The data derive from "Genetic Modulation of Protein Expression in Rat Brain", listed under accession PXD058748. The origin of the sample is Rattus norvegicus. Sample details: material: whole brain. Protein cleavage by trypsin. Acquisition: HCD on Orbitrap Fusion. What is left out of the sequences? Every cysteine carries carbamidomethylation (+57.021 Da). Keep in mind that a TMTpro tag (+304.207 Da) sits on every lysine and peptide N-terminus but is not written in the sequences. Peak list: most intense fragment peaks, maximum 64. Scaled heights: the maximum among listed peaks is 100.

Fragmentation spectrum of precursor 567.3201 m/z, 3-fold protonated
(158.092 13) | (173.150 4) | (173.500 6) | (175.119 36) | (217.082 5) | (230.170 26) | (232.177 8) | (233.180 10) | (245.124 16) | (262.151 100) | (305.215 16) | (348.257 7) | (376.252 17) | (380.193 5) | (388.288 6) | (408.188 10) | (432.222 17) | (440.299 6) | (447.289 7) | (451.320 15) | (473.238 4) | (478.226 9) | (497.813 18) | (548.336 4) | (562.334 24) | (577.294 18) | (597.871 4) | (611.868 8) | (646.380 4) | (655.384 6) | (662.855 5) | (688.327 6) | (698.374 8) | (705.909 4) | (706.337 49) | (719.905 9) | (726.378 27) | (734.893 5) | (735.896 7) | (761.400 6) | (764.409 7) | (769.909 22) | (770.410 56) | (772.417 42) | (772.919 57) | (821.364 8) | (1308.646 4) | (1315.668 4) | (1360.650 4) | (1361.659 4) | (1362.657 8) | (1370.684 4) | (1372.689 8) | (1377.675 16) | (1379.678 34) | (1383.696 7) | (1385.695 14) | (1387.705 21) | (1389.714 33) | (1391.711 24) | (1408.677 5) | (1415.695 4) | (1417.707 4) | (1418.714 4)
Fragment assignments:
y2: 262.15
y6: 706.34
y1: 175.12
b5^2: 562.33
y5: 577.29
b4^2: 497.81
b1: 376.25
y2-17: 245.12
cleaved tag: 305.22
y1-17: 158.09
y4: 478.23
b8^2: 719.91
b6^2: 611.87
y7: 821.36
b2: 447.29
a1: 348.26
b7^2: 655.38
b3^2: 440.30
y6-18: 688.33
y9^2: 662.86
b7-18^2: 646.38
Best match: AAKDEVSESR (confidence 99%)
Modifications: only the fixed ones
Calculated monoisotopic mass: 1698.9398 Da
Mass error: -0.8 ppm
Intensity explained: 40%
Bond coverage: 9 of 9
Protein's organism: Rattus norvegicus
Order taken from the database: none